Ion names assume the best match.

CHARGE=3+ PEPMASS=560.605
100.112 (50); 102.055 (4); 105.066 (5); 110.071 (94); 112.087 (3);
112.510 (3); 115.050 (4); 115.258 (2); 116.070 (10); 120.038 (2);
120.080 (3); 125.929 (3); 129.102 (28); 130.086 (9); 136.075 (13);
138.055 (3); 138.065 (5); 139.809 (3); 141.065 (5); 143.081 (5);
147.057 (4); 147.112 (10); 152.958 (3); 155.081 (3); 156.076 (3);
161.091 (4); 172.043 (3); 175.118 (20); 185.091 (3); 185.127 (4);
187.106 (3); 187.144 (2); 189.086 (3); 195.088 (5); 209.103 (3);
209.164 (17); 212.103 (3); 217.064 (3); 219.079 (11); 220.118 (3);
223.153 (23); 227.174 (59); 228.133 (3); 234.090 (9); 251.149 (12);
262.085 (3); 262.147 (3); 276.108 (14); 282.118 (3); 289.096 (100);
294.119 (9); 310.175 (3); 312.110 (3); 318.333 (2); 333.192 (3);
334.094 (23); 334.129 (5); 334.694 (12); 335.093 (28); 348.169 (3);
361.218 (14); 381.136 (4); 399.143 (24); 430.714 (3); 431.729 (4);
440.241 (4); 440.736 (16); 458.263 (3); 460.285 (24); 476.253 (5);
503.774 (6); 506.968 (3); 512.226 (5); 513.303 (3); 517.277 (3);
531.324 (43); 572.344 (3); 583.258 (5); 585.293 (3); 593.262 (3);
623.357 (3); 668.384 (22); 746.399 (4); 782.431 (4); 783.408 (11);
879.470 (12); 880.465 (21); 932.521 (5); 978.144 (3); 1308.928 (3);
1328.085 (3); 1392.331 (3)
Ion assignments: 175.118 [y1], 262.147 [y2], 361.218 [y3], 460.285 [y4], 531.324 [y5], 668.384 [y6], 334.694 [y6^2], 782.431 [y7], 879.470 [y8], 440.241 [y8^2], 262.085 [b2], 399.143 [b3], 512.226 [b4], 583.258 [b5], 431.729 [y8-NH3^2], 381.136 [b3-H2O], 234.090 [a2], 110.071 [immonium H], 112.087 [immonium R-NH3]
Call: SC[+71.0371]HLAM[+15.9949]APNHAVVSR - 0.70

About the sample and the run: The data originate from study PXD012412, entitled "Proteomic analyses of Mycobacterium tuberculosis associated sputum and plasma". Species listed for the study: Mycobacterium tuberculosis and Homo sapiens. Sample conditions: extract: FASP tryptic digest. Cleaved with trypsin. Mass spectrometer Q Exactive, fragmentation HCD.